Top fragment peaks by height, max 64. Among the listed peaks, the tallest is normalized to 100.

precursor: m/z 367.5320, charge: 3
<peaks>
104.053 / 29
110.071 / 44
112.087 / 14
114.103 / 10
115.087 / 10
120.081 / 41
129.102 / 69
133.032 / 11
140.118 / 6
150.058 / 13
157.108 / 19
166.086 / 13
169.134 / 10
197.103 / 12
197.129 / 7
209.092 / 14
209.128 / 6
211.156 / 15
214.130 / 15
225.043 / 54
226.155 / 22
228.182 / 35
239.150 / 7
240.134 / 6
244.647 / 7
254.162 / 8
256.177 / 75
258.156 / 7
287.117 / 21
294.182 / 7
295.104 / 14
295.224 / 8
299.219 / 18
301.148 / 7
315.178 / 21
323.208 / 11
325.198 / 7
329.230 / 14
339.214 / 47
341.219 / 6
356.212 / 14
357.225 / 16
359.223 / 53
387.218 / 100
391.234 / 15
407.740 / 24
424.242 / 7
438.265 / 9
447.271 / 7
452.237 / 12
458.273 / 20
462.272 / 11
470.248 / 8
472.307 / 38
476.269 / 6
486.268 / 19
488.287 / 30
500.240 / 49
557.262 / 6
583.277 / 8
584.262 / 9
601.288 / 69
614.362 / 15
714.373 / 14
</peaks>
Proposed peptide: RVMLTGRHM
Probability correct: 99%
Competing matches: none
PTMs: none
Theoretical neutral mass: 1099.5743 Da
Precursor error: -0.1 ppm
Order taken from the database: R1-V2, G6-R7
Fragment annotation: 104.053 imm. M | 110.071 imm. H | 112.087 imm. R-NH3 | 120.081 b2-NH3^2+ | 150.058 y1 | 214.130 int(GR) | 228.182 a2 | 239.150 b2-NH3 | 256.177 b2 | 287.117 y2 | 301.148 y5^2+ | 315.178 int(TGR) | 359.223 a3 | 387.218 b3 | 407.740 b7^2+ | 452.237 int(TGRH) | 476.269 b8^2+ | 500.240 y4 | 583.277 y5-H2O | 584.262 y5-NH3 | 601.288 y5 | 714.373 y6
Likely co-fragmented peptide: RTVEKPPKF, charge 3, m/z 367.89; its peaks: 166.086 y1 | 258.156 b2 | 294.182 y2 | 357.225 b3 | 391.234 y3 | 486.268 b4 | 488.287 y4 | 614.362 b5

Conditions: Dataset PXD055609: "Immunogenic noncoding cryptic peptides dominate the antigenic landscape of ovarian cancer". The sample material stems from Homo sapiens. Prep note: protease digestion skipped. Instrument: Orbitrap Eclipse (fragmentation by HCD).